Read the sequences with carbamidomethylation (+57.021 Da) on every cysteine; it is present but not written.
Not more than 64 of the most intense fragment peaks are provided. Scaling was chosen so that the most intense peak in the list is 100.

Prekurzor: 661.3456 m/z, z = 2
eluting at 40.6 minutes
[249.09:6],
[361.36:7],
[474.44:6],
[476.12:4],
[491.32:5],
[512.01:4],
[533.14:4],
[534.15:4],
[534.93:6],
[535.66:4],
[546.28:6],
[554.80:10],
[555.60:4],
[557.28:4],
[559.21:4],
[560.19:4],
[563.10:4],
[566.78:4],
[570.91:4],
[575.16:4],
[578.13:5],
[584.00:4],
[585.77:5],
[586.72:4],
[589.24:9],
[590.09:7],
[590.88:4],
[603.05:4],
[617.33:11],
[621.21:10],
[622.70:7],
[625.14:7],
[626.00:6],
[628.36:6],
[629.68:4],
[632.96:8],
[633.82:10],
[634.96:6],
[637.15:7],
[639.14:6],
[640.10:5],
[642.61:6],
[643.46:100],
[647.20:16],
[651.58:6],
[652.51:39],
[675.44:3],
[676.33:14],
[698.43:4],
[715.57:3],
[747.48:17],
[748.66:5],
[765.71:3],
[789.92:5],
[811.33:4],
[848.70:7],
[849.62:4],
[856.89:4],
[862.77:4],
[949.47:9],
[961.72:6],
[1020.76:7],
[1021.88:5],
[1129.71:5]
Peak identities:
361.36  y3 +SVR
589.24  y5 +DI
676.33  y6 +S
747.48  y7 +A
949.47  y9 +TT
961.72  b10
628.36  b7-H2O
715.57  b8-H2O
1129.71  b12-H2O
652.51  p-H2O²⁺
748.66  y7 iso1
Likeliest peptide: AMVATTASDISVR (high)
Modified residues: none
Formula: C54H96N16O20S
Monoisotopic mass: 1320.6708 Da
Mass error: +4.5 ppm
Bonds covered: 5 of 12
Precursor neutral mass: 1320.677 Da
Peptide ends: one end was not made by the enzyme
Stretches of unproven order: A1-A4, D9-I10, S11-R13

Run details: Cleavage enzyme: trypsin. What were the spectra measured on? LTQ Orbitrap Elite. The fragment scans are low resolution (about ±0.5 m/z).